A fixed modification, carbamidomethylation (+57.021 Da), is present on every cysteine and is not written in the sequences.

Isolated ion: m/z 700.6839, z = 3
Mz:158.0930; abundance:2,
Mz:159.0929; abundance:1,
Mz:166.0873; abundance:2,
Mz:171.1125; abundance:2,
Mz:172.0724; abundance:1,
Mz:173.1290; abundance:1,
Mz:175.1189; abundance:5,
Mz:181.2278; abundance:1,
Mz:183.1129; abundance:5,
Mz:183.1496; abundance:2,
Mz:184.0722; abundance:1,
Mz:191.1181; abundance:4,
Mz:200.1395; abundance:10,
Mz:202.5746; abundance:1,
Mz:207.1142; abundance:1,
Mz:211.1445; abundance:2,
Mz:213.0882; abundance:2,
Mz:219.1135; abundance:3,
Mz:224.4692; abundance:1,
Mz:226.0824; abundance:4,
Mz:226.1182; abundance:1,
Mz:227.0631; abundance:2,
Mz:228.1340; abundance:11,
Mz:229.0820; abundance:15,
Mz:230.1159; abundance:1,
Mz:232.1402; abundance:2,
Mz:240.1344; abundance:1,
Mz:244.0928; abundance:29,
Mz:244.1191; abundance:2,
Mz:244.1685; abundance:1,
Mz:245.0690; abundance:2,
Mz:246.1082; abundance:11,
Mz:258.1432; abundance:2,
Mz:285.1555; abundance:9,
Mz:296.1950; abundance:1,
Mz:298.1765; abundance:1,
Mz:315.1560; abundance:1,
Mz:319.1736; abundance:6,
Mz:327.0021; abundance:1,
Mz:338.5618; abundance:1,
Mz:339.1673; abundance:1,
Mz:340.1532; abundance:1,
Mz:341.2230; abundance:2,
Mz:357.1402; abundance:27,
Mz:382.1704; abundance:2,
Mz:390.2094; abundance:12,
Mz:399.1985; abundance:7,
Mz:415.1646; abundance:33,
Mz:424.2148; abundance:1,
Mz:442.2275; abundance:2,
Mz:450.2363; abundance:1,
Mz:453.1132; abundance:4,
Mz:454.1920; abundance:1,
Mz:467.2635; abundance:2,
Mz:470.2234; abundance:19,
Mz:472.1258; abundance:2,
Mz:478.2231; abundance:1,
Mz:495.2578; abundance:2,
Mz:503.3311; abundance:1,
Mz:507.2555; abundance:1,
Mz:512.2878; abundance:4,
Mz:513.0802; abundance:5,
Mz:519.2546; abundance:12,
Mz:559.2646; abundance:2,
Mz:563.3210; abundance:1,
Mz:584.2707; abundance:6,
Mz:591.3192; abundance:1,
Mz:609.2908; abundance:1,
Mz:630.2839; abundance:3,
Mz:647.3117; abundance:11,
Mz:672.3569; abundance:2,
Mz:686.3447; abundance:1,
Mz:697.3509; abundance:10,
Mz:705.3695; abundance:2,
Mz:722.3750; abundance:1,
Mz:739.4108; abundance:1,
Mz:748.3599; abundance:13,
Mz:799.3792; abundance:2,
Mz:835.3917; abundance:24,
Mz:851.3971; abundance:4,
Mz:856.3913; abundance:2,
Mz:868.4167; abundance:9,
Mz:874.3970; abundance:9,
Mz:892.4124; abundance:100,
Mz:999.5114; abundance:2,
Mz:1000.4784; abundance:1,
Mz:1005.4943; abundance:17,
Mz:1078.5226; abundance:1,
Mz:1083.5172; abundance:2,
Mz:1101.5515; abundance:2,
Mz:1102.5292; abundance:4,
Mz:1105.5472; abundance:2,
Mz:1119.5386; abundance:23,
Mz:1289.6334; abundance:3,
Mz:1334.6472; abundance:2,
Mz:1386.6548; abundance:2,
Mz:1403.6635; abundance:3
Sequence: [Acetyl]-ADQLNINGLNIGSTQEASGR
Confidence: 0.99
PTMs: acetylation on the N-terminus | Elemental formula: C85H142N28O34 | Monoisotopic mass: 2099.0243 Da | Explained intensity: 74% | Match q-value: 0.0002 | Residues the ladder does not order: A1-D2
Ions assigned: {"158.0930": "y1-NH3", "171.1125": "int(GL)", "172.0724": "int(NG)", "175.1189": "y1", "200.1395": "int(LN-CO)", "228.1340": "int(LN)", "229.0820": "b2", "232.1402": "y2", "240.1344": "int(IGS-H2O)", "244.0928": "int(DQ)", "246.1082": "int(GST)", "258.1432": "int(IGS)", "285.1555": "int(ING)", "315.1560": "y6-H2O^2", "319.1736": "y3", "357.1402": "b3", "390.2094": "y4", "399.1985": "int(NING)", "442.2275": "a4", "470.2234": "b4", "519.2546": "y5", "584.2707": "b5", "630.2839": "y6-NH3", "647.3117": "y6", "697.3509": "b6", "748.3599": "y7", "835.3917": "y8", "851.3971": "b8-NH3", "868.4167": "b8", "874.3970": "y9-H2O", "892.4124": "y9", "1005.4943": "y10", "1078.5226": "b10-NH3", "1119.5386": "y11", "1289.6334": "y13", "1386.6548": "y14-NH3"}

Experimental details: The sample derives from Verticillium dahliae JR2. Experimental condition: strain: JR2; material: mycelium; medium: potato dextrose medium; time: 72 h growth; extract: GFP-Trap affinity pull-down. Digestion was done with trypsin. Spectrometer: Q Exactive HF. Multiply charged fragments may be listed at their singly charged m/z, since the data were charge-deconvoluted.